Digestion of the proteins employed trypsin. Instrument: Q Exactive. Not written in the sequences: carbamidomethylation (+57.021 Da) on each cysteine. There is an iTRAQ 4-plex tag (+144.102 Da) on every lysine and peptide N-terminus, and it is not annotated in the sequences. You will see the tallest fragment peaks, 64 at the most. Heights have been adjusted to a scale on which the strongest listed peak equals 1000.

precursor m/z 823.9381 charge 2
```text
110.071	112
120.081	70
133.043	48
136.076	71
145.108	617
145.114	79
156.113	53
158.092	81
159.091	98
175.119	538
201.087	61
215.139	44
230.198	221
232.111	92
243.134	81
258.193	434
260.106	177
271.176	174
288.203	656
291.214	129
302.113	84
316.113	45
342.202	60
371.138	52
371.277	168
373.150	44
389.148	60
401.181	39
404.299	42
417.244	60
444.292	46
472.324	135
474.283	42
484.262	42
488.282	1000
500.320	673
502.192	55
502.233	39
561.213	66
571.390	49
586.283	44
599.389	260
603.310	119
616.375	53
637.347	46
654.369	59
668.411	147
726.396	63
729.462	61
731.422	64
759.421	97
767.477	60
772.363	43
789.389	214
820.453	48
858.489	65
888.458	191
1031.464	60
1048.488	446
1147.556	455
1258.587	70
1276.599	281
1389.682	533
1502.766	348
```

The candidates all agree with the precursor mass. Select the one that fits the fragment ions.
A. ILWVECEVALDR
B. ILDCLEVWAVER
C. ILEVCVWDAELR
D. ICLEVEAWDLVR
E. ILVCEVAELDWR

Answer: C

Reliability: 99%
Explained peaks:
C(cam) immonium: 133.04
intact tag: 145.11
y1-NH3: 158.09
W immonium: 159.09
y1: 175.12
internal AE: 201.09
internal LE-CO: 215.14
a1: 230.20
internal VC-CO: 232.11
internal LE: 243.13
b1: 258.19
internal VC: 260.11
y2-NH3: 271.18
y2: 288.20
internal WD: 302.11
internal DAE: 316.11
internal LEV: 342.20
internal EVC-H2O: 371.14
b2: 371.28
internal WDA: 373.15
internal EVC: 389.15
internal VWD: 401.18
y3: 417.24
a3: 472.32
y4: 488.28
b3: 500.32
internal WDAE: 502.19
internal LEVC: 502.23
internal CVWD: 561.21
a4: 571.39
y5-NH3: 586.28
b4: 599.39
y5: 603.31
a5: 731.42
b5: 759.42
y6-NH3: 772.36
y6: 789.39
b6: 858.49
y7: 888.46
y8-NH3: 1031.46
y8: 1048.49
y9: 1147.56
y10-H2O: 1258.59
y10: 1276.60
y11: 1389.68